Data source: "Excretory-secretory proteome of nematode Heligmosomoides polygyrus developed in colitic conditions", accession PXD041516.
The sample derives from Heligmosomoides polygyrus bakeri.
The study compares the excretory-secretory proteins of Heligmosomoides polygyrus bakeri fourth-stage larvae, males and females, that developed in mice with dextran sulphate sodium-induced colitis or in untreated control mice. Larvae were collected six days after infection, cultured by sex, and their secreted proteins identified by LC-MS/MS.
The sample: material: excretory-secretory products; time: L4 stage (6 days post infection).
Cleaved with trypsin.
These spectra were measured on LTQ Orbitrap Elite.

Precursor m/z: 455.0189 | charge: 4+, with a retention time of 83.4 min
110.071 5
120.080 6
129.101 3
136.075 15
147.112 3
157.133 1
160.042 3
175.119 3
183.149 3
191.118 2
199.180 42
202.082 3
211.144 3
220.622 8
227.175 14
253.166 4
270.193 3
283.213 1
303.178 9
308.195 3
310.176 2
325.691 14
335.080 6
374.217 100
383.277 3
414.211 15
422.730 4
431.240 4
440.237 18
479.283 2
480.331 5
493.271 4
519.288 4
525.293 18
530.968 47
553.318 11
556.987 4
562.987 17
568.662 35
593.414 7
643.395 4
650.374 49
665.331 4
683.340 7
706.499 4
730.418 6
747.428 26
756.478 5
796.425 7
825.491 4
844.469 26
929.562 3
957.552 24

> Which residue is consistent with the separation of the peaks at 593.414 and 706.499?
Difference 113.085, in line with leucine or isoleucine (L/I) (residue mass 113.084).

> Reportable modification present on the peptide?
Modifications to report: none.

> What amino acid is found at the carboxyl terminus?
Arginine [R].

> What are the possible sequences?
ILIRPLYSNPPIHGAR (prob. 99%)

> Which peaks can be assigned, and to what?
110.07 immonium H, 136.08 immonium Y, 175.12 y1, 183.15 internal PL-CO, 199.18 a2, 202.08 internal SN, 211.14 internal PL, 220.62 y4++, 227.18 b2, 270.19 internal IR, 303.18 y3, 308.20 internal PPI, 325.69 y6++, 374.22 y7++, 383.28 internal LIR, 422.73 y8-NH3++, 431.24 y8++, 440.24 y4, 480.33 internal LIRP, 493.27 y13+++, 530.97 y14+++, 553.32 y5, 568.66 y15+++, 593.41 b5, 650.37 y6, 706.50 b6, 747.43 y7

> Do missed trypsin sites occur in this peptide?
Count: 0.

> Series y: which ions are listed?
y1, y3, y4, y5, y6, y7, y8, y13, y14 and y15.

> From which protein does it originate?
Aspartate aminotransferase (A0A8L8Q7A9), residues 116 to 131 (not unique: other genes encoding it, 1).